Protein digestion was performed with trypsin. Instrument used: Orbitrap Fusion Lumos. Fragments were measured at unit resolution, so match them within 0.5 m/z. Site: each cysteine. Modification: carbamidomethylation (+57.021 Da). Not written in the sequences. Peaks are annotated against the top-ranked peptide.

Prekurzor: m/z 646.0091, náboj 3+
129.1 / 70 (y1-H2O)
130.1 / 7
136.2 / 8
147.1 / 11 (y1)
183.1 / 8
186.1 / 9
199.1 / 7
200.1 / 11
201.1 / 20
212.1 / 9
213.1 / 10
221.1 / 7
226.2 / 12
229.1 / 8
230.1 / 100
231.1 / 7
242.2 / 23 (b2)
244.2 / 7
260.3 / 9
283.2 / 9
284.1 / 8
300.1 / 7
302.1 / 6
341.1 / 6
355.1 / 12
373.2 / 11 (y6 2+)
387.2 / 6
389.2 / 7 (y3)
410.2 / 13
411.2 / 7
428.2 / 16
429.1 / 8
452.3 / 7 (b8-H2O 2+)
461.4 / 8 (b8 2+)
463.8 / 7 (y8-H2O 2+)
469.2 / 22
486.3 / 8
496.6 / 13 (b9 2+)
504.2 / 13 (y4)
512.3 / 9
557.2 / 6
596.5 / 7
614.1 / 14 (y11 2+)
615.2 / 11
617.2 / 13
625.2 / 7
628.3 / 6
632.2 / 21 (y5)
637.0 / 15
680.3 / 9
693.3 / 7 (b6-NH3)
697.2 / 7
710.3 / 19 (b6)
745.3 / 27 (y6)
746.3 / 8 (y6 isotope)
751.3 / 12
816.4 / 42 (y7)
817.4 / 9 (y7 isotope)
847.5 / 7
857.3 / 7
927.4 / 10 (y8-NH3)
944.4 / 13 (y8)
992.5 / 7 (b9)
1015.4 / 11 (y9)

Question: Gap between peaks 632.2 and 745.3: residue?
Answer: Delta = 113.1; match: leucine or isoleucine (L/I) (residue mass 113.1).

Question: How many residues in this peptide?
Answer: Number of residues: 17.

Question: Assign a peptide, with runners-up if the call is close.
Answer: LKPQENPNAQAIQDELK
Probability: 99%
Close rivals: none